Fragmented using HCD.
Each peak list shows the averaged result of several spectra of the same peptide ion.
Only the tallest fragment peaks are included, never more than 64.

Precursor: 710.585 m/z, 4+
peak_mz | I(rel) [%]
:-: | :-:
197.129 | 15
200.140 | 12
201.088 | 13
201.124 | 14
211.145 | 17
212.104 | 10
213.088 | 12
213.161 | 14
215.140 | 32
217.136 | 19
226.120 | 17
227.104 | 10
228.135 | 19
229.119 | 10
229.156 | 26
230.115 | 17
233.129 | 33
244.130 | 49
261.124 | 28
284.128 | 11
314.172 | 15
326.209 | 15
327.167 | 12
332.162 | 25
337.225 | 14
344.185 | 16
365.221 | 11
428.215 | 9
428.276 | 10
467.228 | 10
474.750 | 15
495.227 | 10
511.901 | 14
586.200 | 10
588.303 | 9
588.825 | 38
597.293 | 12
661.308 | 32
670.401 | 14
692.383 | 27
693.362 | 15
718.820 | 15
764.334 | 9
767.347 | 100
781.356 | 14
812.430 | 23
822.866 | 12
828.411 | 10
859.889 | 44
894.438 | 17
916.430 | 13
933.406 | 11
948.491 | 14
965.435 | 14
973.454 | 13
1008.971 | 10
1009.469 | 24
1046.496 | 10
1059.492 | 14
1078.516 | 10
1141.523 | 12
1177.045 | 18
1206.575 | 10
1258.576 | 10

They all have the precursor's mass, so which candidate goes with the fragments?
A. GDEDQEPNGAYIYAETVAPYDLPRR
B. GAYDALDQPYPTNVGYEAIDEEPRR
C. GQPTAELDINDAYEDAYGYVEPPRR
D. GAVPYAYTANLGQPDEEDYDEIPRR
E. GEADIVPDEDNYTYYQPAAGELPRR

D
How many b and y ions does each candidate match? 1 for A, 1 for B, 1 for C, 15 for D and 2 for E.

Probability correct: 0.99
Ions assigned: a3 at 200.140, b3 at 228.135, PYA internal at 332.162, y3 at 428.276, y7++ at 474.750, PYAY internal at 495.227, y12+++ at 511.901, PDEED internal at 586.200, y10++ at 661.308, y5 at 670.401, y11++ at 718.820, y12++ at 767.347, y13-NH3++ at 822.866, y14++ at 859.889, b9 at 894.438, y15++ at 916.430, y7 at 948.491, y16++ at 973.454, y17++ at 1008.971, y8-NH3 at 1046.496, y18++ at 1059.492